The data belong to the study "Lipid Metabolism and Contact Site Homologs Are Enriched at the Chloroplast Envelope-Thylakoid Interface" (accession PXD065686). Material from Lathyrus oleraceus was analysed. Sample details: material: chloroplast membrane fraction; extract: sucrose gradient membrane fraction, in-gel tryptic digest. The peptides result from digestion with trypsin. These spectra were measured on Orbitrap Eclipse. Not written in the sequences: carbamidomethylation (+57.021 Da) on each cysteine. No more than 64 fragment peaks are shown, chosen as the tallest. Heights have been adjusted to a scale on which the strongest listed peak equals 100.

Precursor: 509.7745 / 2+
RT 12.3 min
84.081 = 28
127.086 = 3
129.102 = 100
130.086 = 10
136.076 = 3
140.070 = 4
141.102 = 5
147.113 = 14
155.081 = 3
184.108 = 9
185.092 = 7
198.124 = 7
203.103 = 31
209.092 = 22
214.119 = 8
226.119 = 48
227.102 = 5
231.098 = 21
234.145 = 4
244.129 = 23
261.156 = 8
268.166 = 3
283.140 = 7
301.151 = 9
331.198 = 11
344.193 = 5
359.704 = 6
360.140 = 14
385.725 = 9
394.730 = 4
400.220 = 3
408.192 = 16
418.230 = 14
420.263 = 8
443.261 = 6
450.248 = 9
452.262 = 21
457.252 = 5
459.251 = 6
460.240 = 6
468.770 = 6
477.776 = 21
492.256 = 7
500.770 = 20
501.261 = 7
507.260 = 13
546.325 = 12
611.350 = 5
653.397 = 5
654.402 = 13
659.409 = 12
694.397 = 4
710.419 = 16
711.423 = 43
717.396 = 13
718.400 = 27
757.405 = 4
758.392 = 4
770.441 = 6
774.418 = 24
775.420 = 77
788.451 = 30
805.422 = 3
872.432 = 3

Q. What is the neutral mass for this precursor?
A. 1017.534 Da [(m/z − 1.00728) × 2].

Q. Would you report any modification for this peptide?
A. No, there is none to report.

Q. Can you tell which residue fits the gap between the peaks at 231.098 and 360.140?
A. The gap is 129.042, which matches glutamate (E), residue mass 129.043.

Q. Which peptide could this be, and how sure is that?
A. TEEIKSPSK (0.99)

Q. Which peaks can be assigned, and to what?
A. 84.081 = K-NH3 immonium, 129.102 = y1-H2O, 130.086 = y1-NH3, 147.113 = y1, 203.103 = a2, 231.098 = b2, 234.145 = y2, 331.198 = y3, 360.140 = b3, 385.725 = y7-H2O++, 394.730 = y7++, 400.220 = y4-H2O, 418.230 = y4, 450.248 = y8-H2O++, 459.251 = y8++, 500.770 = parent-H2O++, 501.261 = parent-NH3++, 546.325 = y5, 659.409 = y6, 770.441 = y7-H2O, 788.451 = y7, 872.432 = b8
Probable second peptide in the scan: DKGPIVM[+15.9949]NK, 2+, precursor 509.27. Ions: 244.129 = b2, 261.156 = y2, 301.151 = b3, 408.192 = y3, 507.260 = y4, 717.396 = y6, 774.418 = y7